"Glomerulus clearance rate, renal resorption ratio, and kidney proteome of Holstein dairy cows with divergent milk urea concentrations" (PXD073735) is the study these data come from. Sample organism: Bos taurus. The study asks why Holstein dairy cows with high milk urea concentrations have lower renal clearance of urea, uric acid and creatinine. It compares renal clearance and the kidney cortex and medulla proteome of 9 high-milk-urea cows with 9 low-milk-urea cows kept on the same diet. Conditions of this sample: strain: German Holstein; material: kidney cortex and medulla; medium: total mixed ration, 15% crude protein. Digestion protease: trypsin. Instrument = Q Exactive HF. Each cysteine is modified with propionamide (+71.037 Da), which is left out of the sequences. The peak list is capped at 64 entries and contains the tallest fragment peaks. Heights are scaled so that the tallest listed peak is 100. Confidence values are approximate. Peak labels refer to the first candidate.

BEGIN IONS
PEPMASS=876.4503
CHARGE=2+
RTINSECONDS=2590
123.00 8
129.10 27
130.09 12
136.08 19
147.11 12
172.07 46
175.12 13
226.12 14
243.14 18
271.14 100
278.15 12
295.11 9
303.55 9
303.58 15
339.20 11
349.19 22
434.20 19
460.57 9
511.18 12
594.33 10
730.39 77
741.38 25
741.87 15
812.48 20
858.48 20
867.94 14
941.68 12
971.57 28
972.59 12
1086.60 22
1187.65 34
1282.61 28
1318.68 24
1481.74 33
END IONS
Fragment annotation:
* 147.11 = y1+ +K
* 278.15 = y2+ +M
* 349.19 = y3+ +A
* 730.39 = y7+
* 858.48 = y8+ +K
* 971.57 = y9+ +I
* 1086.60 = y10+ +D
* 1187.65 = y11+ +T
* 594.33 = y11++
* 1318.68 = y12+ +M
* 1481.74 = y13+ +Y
* 741.38 = y13++
* 172.07 = b2+ +NG
* 271.14 = b3+ +V
* 434.20 = b4+ +Y
* 129.10 = y1-H2O+
* 130.09 = y1-NH3+
* 243.14 = a3+
* 867.94 = parent-NH3++
* 226.12 = internal PQ
* 295.11 = internal YM
* 511.18 = internal YMTD
* 136.08 = Imm-Y
Matches:
1. NGVYMTDIKPQGVAMK: fairly high, 90%
Theoretical neutral mass: 1750.8746 Da | Error: +6.5 ppm | Share of listed intensity explained: 80% | Cleavages seen: 11 of 15 | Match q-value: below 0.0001 | Source protein: Na(+)/H(+) exchange regulatory cofactor NHE-RF3 (PDZK1, Q3T0X8) | Location: 155-170 | Taxon: Bos taurus | Neutral mass: 1750.886 Da | Residues whose order the peaks leave open: N1-G2, P10-V13